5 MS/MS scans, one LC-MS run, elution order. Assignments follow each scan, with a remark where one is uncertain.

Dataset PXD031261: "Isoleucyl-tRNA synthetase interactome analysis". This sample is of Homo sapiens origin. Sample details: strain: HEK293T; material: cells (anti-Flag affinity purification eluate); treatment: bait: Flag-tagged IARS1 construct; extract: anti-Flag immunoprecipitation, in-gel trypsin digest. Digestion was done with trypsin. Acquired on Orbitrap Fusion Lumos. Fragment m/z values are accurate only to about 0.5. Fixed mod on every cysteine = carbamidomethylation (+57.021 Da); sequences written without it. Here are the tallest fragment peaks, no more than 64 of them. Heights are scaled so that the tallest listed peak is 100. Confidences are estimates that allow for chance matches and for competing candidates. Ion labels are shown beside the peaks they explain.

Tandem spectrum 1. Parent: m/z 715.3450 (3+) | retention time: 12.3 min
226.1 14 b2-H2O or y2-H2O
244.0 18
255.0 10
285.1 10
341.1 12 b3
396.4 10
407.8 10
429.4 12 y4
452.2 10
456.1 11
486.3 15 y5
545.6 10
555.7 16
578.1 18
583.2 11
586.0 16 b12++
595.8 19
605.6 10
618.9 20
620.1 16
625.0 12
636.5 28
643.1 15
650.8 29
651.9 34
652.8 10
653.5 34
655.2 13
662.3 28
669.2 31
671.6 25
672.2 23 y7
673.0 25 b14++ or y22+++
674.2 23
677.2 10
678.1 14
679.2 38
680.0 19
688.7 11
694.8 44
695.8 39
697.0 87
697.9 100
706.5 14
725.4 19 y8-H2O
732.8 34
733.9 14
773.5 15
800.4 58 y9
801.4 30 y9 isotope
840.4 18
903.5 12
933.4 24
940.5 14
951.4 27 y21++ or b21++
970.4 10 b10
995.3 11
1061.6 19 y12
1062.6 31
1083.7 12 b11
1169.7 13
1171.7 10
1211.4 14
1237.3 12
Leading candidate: KDPSKN[Deamidated]QGGGLSSSGAGEGQGPK, low; alternatively KDPSKNQ[Deamidated]GGGLSSSGAGEGQGPK, very low

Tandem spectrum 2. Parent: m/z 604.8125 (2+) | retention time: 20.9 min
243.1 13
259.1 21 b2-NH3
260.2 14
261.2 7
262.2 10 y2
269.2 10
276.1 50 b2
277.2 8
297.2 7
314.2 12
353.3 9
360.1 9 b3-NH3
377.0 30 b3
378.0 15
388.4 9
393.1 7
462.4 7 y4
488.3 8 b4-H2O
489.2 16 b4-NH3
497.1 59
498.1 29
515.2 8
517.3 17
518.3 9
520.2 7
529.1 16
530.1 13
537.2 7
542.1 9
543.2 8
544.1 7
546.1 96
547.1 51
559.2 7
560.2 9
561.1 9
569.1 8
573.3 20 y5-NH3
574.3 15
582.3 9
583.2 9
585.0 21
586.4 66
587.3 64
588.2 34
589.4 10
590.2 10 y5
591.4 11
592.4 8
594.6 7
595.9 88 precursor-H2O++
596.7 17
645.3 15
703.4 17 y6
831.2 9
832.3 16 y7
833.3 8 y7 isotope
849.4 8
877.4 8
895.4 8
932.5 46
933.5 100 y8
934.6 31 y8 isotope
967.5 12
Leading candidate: FQTEIQTVN[Deamidated]K, low; alternatively FQTEIQ[Deamidated]TVNK, very low

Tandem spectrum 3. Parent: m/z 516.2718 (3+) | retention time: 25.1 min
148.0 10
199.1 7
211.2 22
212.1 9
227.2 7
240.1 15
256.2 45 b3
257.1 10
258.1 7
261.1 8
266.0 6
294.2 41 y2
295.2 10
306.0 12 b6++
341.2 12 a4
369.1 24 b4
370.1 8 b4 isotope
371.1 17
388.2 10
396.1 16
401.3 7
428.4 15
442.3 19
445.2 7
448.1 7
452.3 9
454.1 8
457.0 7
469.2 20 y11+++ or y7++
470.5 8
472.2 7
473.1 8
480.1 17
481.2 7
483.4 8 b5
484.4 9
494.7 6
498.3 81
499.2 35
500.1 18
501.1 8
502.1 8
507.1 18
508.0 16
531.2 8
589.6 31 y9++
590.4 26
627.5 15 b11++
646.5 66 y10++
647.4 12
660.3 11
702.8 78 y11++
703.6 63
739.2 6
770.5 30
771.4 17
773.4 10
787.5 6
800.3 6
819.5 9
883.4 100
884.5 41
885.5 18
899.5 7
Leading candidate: AALLNQHYQVN[Deamidated]FK, medium; alternatively AALLN[Deamidated]QHYQVNFK, very low; alternatively AALLNQHYQ[Deamidated]VNFK, very low; alternatively AALLNQ[Deamidated]HYQVNFK, very low

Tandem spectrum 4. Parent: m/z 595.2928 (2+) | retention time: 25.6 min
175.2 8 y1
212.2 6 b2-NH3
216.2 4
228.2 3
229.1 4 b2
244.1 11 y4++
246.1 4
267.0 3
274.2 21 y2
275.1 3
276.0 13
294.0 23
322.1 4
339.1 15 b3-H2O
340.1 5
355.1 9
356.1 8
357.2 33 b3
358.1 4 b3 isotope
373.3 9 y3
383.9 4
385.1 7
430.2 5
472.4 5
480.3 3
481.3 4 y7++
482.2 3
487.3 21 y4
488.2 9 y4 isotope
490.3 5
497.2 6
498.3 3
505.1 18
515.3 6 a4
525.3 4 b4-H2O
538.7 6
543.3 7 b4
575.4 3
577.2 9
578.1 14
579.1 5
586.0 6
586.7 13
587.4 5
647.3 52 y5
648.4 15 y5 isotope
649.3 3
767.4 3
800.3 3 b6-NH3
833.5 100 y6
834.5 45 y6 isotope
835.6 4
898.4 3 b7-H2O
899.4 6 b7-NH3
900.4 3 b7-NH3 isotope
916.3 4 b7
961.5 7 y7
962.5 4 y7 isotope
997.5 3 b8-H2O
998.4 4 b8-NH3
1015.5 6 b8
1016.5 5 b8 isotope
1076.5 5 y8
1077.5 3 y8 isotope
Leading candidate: LN[Deamidated]QWCNVVR, fairly high
Mods: deamidation on N2
Order taken from the database: none

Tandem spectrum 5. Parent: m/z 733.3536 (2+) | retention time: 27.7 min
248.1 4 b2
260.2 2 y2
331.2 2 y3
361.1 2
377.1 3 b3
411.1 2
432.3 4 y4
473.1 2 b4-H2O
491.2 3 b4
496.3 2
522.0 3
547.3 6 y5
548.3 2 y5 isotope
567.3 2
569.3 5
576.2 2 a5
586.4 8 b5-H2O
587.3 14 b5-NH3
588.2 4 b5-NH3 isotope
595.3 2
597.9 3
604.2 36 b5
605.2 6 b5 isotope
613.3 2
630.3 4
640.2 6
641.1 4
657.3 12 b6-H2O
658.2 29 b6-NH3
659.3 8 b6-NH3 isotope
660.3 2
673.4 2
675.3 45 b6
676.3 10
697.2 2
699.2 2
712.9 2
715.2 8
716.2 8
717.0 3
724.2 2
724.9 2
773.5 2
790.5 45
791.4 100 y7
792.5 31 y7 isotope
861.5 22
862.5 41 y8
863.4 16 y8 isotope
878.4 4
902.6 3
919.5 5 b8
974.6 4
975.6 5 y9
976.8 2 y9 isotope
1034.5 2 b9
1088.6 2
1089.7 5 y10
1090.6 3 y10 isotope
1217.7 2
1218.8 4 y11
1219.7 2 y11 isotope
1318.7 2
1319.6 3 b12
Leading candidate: SCENLAPFN[Deamidated]TALK, high
Mods: deamidation on N9
Order taken from the database: S1-C2, P7-F8